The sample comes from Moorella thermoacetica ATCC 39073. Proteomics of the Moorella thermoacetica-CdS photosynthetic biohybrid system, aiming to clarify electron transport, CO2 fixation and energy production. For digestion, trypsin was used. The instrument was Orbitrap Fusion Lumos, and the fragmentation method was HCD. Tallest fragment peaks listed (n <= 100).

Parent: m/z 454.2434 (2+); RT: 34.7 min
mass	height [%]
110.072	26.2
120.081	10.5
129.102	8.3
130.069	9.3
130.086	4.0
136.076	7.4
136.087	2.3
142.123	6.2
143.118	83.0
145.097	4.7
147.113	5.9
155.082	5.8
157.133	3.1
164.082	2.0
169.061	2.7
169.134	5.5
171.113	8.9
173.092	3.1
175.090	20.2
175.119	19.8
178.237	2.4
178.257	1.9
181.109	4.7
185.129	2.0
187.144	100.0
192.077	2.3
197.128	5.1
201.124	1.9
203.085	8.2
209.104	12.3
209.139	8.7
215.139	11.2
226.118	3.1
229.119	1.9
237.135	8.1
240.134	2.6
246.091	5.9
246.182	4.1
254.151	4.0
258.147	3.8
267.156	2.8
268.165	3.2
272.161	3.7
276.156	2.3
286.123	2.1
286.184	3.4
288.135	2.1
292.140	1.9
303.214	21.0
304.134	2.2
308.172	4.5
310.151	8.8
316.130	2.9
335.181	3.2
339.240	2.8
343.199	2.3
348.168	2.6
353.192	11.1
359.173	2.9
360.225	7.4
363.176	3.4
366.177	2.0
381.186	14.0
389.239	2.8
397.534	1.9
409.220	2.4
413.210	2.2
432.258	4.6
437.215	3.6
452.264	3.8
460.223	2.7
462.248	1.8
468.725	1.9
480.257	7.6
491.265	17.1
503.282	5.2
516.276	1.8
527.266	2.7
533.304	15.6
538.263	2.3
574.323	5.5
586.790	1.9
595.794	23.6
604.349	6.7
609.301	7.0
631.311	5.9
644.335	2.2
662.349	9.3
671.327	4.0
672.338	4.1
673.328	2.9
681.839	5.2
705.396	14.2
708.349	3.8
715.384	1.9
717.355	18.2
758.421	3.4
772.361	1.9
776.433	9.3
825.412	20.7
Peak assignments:
129.102: y1-H2O
130.086: y1-NH3
147.113: y1
175.090: a2
203.085: b2
246.182: y2
286.123: b3-H2O
304.134: b3
343.199: y3-NH3
360.225: y3
491.265: y4
604.349: y5
705.396: y6
758.421: y7-H2O
776.433: y7
Rank 1: MATIMNVK (strong, 90%)
Mods: none; Theoretical neutral mass: 906.4667 Da; Error: +6.1 ppm; Explained intensity: 15%; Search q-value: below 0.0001; Precursor neutral mass: 906.472 Da; Residues whose order the peaks leave open: none